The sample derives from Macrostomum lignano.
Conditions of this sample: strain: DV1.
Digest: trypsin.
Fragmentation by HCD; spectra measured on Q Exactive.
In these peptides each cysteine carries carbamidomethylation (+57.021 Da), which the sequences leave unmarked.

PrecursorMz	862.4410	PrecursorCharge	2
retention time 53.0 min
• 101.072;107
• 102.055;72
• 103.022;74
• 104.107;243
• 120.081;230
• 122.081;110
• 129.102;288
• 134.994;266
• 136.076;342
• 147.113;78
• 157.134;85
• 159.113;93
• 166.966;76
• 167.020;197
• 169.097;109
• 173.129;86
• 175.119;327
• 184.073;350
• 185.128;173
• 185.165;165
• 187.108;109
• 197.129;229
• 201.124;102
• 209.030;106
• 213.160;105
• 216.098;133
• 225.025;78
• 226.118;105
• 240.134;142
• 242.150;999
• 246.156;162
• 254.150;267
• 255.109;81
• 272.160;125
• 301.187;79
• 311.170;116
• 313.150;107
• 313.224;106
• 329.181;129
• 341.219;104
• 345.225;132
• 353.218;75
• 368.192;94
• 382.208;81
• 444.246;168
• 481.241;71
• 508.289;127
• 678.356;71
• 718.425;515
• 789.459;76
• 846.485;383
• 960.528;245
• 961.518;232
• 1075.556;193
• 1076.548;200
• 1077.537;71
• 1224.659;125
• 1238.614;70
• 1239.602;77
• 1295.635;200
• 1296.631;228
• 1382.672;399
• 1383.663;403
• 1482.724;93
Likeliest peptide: GALVSGYDN(+0.98)GAPLYVAR - very likely, 85%; else other - long shot, 15%
Calculated mass: 1722.8577 Da | Backbone bonds with an ion: 13 of 16 | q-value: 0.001 | Protein match: Uncharacterized protein (BOX15_Mlig012514g1, A0A267FQT9) | Protein positions: 102-118 | Species: Macrostomum lignano | Measured neutral mass: 1722.867 Da | Order taken from the database: G1-L3, P12-L13
Labelled peaks: 175.119 [y1+]; 246.156 [y2+]; 345.225 [y3+]; 508.289 [y4+]; 718.425 [y6+]; 789.459 [y7+]; 846.485 [y8+]; 961.518 [y9+]; 1076.548 [y10+]; 1239.602 [y11+]; 1296.631 [y12+]; 1383.663 [y13+]; 1482.724 [y14+]; 242.150 [b3+]; 341.219 [b4+]; 101.072 [a2+]; 313.224 [a4+]; 157.134 [AL-CO internal]; 159.113 [VS-CO internal]; 169.097 [AP internal]; 185.128 [AL internal]; 185.165 [LV-CO internal]; 187.108 [VS internal]; 213.160 [LV internal]; 226.118 [GAP internal]; 136.076 [immonium Y]